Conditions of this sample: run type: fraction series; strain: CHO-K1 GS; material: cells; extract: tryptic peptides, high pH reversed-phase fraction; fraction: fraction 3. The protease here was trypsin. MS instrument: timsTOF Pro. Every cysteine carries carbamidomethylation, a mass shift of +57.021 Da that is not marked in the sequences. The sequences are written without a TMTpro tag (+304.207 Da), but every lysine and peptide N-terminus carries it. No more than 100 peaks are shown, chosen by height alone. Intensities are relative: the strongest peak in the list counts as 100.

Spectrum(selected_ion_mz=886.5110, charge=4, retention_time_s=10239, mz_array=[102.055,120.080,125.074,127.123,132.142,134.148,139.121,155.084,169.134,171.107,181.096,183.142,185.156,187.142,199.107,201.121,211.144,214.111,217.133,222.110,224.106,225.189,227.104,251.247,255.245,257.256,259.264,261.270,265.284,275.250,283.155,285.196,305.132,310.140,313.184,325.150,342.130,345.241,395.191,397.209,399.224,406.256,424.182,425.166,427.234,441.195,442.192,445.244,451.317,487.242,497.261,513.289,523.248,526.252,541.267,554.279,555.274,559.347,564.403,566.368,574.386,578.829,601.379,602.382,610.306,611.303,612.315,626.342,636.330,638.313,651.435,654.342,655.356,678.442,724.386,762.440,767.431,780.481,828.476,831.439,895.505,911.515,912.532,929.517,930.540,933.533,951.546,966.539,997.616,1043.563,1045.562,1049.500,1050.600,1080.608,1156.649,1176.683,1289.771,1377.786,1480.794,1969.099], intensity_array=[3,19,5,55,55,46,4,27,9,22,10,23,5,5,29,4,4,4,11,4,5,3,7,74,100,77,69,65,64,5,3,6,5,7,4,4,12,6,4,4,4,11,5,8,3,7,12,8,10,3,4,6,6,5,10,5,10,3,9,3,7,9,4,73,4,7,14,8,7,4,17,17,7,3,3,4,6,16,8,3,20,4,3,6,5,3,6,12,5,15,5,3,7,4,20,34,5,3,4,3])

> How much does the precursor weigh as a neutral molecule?
That works out to 3542.015 Da: (m/z − 1.00728) × 4.

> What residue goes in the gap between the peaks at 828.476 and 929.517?
The observed gap, 101.041, agrees with the residue mass of threonine (T), 101.048.

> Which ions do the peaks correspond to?
451.317 y1+ +K, 564.403 y2+ +I, 651.435 y3+ +S, 780.481 y4+ +E, 895.505 y5+ +D, 966.539 y6+ +A, 1176.683 y8+ +PL, 1289.771 y9+ +L, 406.256 b1+ +T, 602.382 b3+ +PV, 828.476 b5+ +PE, 929.517 b6+ +T, 1043.563 b7+ +N, 1156.649 b8+ +L, 911.515 b6-H2O+, 1480.794 b12-H2O+, 574.386 a3+, 397.209 int(PLAD), 442.192 int(PETN), 445.244 int(PFIS), 526.252 int(PLADE), 555.274 int(PETNL), 638.313 int(PVPETN), 102.055 imm E, 120.080 imm F, 127.123 reporter ion, 132.142 reporter ion, 134.148 reporter ion

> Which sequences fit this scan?
TPVPETNLPGSTPTIPFISLPLADESIK, probability 0.90

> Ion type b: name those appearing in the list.
b1, b3, b5, b6, b7 and b8.

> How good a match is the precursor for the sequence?
Calculated m/z: 886.5018; error: +10.4 ppm.